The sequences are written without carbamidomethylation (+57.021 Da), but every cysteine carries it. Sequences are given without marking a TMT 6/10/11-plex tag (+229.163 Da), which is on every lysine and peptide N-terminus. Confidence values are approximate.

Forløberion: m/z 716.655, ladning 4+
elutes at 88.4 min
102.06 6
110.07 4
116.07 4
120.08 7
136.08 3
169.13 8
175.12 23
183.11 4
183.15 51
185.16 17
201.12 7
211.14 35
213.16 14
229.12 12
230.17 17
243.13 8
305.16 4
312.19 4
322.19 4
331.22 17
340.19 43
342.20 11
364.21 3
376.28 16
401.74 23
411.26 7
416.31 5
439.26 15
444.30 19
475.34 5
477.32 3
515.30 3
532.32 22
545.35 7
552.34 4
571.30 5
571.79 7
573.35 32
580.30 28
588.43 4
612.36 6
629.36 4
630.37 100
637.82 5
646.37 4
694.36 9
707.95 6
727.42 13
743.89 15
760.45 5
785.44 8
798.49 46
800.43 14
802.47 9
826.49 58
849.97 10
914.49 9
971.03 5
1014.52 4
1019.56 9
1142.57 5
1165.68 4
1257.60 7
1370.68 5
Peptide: TLEGPVPLEVIVIDQNDNRPIFR
Match confidence: 99%
Alternatives: none
Intensity explained: 91%
Cleavages seen: 18 of 22
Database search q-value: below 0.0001
Stretches of unproven order: Q15-D17, N18-R19, P20-I21
Fragment annotation: 175.12 [y1+ +R]; 322.19 [y2+ +F]; 532.32 [y4+ +PI]; 802.47 [y6+ +NR]; 401.74 [y6++]; 580.30 [y9++ +QND]; 637.82 [y10++ +D]; 694.36 [y11++ +I]; 743.89 [y12++ +V]; 800.43 [y13++ +I]; 849.97 [y14++ +V]; 914.49 [y15++ +E]; 971.03 [y16++ +L]; 1019.56 [y17++ +P]; 331.22 [b1+ +T]; 444.30 [b2+ +L]; 573.35 [b3+ +E]; 630.37 [b4+ +G]; 727.42 [b5+ +P]; 826.49 [b6+ +V]; 1165.68 [b9+ +PLE]; 305.16 [y2-NH3+]; 515.30 [y4-NH3+]; 785.44 [y6-NH3+]; 1014.52 [y8-NH3+]; 1142.57 [y9-NH3+]; 571.30 [y9-H2O++]; 571.79 [y9-NH3++]; 1257.60 [y10-NH3+]; 1370.68 [y11-NH3+]; 612.36 [b4-H2O+]; 416.31 [a2+]; 545.35 [a3+]; 798.49 [a6+]; 183.15 [internal-PL-CO]; 185.16 [internal-VI-CO]; 201.12 [internal-EV-CO]; 211.14 [internal-PL]; 213.16 [internal-VI]; 229.12 [internal-EV]; 243.13 [internal-LE]; 340.19 [internal-PLE]; 342.20 [internal-LEV]; 439.26 [internal-VPLE]; 552.34 [internal-PLEVI]; 102.06 [immonium E]; 120.08 [immonium F]; 230.17 [whole tag]

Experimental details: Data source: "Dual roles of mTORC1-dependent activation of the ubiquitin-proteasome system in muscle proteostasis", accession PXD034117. Species of origin: Mus musculus. Experimental condition: material: skeletal muscle. Cleaved with trypsin. The peptides were measured on Q Exactive HF.